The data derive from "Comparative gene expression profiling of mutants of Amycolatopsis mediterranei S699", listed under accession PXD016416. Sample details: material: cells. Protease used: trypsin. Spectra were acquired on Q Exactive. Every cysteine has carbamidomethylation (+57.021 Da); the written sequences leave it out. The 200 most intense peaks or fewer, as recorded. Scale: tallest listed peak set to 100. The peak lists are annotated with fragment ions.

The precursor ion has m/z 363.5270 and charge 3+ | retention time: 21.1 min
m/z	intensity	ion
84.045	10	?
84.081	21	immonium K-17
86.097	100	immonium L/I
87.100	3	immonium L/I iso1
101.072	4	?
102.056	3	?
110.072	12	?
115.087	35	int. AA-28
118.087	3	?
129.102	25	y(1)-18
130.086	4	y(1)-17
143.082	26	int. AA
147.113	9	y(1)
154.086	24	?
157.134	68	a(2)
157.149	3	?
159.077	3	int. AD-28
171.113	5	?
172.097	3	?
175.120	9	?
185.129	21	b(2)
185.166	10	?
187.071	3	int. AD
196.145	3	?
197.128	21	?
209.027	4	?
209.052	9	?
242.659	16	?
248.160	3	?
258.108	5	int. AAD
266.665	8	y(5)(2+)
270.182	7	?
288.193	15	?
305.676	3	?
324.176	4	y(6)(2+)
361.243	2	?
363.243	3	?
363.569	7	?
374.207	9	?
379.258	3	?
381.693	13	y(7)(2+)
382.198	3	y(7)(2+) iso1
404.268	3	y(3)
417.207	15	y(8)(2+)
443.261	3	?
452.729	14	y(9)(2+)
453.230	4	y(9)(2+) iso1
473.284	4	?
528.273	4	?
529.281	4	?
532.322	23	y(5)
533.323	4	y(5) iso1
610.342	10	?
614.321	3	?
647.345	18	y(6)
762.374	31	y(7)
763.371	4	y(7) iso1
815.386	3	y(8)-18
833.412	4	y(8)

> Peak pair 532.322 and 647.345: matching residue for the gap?
With a residue mass of 115.027, aspartate (D) matches the gap of 115.023.

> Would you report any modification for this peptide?
No, there is none to report.

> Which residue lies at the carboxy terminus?
Lysine, i.e. K.

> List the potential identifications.
ALAADDGATRK
Match probability: 99%

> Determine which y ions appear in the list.
y1, y3, y5, y6, y7, y8 and y9.

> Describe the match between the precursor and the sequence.
The calculated value is m/z 363.5280, and the resulting error is -2.8 ppm.

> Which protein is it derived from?
Probable dual-specificity RNA methyltransferase RlmN (rlmN, A0A9R0NTS7), residues 85 to 95.